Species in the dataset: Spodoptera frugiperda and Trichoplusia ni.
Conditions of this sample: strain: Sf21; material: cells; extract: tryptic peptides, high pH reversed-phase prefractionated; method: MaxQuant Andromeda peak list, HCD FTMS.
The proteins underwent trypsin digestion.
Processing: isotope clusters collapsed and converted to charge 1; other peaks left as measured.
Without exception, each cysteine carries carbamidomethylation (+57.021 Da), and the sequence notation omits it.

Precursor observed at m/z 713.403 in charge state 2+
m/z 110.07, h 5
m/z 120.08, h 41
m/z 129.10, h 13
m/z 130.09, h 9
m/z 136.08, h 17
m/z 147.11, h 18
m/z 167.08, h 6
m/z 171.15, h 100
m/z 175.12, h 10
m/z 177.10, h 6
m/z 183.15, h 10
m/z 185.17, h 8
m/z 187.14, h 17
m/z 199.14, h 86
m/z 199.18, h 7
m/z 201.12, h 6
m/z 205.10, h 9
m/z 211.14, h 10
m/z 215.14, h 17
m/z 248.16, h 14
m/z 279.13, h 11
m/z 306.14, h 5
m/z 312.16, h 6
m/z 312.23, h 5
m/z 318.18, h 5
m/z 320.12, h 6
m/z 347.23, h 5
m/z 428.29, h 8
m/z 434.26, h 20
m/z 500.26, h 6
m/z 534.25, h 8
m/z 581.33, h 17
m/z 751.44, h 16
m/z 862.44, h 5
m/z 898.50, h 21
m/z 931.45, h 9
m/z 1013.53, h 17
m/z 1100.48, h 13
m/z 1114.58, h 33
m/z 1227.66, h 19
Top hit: VVITDFGLFSVTK
Match probability: 0.99
Also possible: none found
Molecular formula: C68H108N14O19
Explained intensity: 78%
Bond coverage: 10 of 12
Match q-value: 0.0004
Order not shown by the fragments: G7-L8
Labelled peaks:
  120.08 imm F
  129.10 y1-H2O
  130.09 y1-NH3
  147.11 y1
  171.15 a2
  177.10 internal-FG-CO
  187.14 internal-IT-CO
  199.14 b2
  201.12 internal-VT
  205.10 internal-FG
  215.14 internal-IT
  248.16 y2
  312.23 b3
  318.18 internal-FGL
  320.12 internal-DFG
  347.23 y3
  434.26 y4
  581.33 y5
  751.44 y7
  898.50 y8
  1013.53 y9
  1114.58 y10
  1227.66 y11